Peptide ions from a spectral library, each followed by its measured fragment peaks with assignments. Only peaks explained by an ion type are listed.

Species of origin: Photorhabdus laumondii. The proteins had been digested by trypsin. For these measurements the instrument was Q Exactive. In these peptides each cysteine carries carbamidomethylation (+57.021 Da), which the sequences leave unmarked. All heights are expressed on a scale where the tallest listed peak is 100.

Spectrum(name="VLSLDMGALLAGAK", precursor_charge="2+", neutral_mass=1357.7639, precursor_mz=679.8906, mass=np.array([104.053, 129.103, 130.086, 147.113, 185.165, 200.140, 201.124, 213.160, 218.150, 229.119, 242.150, 247.076, 275.172, 282.182, 300.192, 316.151, 346.209, 373.189, 375.134, 395.266, 429.235, 447.193, 459.293, 510.296, 564.811, 572.377, 643.414, 700.436, 831.476, 928.495, 929.479, 946.504, 1059.588, 1128.610, 1146.620, 1259.708]), RelativeIntensity=np.array([4, 4, 2, 5, 100, 2, 19, 57, 2, 2, 3, 2, 12, 22, 26, 16, 19, 2, 3, 3, 3, 2, 15, 2, 2, 11, 8, 42, 32, 2, 2, 54, 18, 2, 67, 5]), ion=["imm M", "y1-H2O", "y1-NH3", "y1", "a2", "y2-H2O", "y2-NH3", "b2", "y2", "int(LD)", "int(GAL)", "int(DM)", "y3", "b3-H2O", "b3", "int(SLD)", "y4", "int(MGAL)", "int(DMGA)", "b4-H2O", "int(LSLD)", "int(SLDM)", "y5", "b5-H2O", "y12-H2O++", "y6", "y7", "y8", "y9", "y10-H2O", "y10-NH3", "y10", "y11", "y12-H2O", "y12", "y13"])
How sure: 0.99

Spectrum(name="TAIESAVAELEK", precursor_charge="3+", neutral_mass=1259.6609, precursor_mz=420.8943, mass=np.array([102.055, 129.102, 130.087, 143.118, 145.097, 147.113, 155.082, 157.134, 171.113, 173.092, 185.129, 201.087, 215.139, 243.134, 258.145, 276.156, 286.176, 295.166, 300.158, 312.156, 314.173, 330.166, 389.240, 397.211, 415.220, 443.210, 484.239, 500.272, 502.249, 518.283, 555.278, 573.286, 589.320, 688.388, 846.456]), RelativeIntensity=np.array([12, 17, 9, 12, 21, 24, 4, 10, 8, 30, 10, 23, 11, 22, 22, 22, 13, 4, 5, 8, 17, 5, 31, 3, 10, 7, 10, 13, 7, 24, 16, 10, 100, 22, 5]), ion=["imm E", "y1-H2O", "y1-NH3", "int(AV-CO)", "a2", "y1", "b2-H2O", "int(AI-CO)", "int(AV)", "b2", "int(AI)", "int(AE)", "int(IE-CO)", "int(IE)", "y2-H2O", "y2", "b3", "y5++", "int(VAE)", "int(IES-H2O)", "int(AIE)", "int(IES)", "y3", "b4-H2O", "b4", "int(AELE)", "b5-H2O", "y4-H2O", "b5", "y4", "b6-H2O", "b6", "y5", "y6", "y8"])
How sure: 0.99